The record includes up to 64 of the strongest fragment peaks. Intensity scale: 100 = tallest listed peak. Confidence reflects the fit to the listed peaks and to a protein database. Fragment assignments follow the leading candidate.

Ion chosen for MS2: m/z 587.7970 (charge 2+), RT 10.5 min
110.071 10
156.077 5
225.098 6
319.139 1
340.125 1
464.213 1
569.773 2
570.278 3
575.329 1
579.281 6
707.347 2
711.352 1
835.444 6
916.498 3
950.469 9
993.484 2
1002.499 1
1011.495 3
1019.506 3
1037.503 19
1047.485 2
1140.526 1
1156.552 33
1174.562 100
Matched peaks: 156.077: y1, 319.139: y2, 575.329: y4, 916.498: y7, 1019.506: b8, 579.281: prec-NH3++, 110.071: immonium H
Peptide call: EENQVKKYH
Confidence: 0.90
Modified residues: none
Elemental formula: C51H79N15O17
Mass error: +1.4 ppm
Matched intensity: 13%
Precursor neutral mass: 1173.579 Da
Another precursor seems to contribute: HSDKSRPGQY/2 at m/z 587.78, with 225.098: b2, 340.125: b3, 464.213: y4, 707.347: y6, 711.352: b6, 835.444: y7, 950.469: y8, 993.484: b9, 1037.503: y9

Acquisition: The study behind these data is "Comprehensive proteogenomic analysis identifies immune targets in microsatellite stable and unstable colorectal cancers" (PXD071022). The sample was obtained from Homo sapiens. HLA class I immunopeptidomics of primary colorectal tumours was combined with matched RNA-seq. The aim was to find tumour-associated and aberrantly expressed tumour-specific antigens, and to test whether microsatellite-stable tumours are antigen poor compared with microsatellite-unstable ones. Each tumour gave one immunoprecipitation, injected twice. Experimental condition: material: primary tumor tissue (rectum); clinical group: rectum adenocarcinoma; extract: HLA class I peptides (W6/32 immunoprecipitation). Keep in mind that nobody digested this sample with a protease before measuring it. Acquisition was done on Orbitrap Ascend.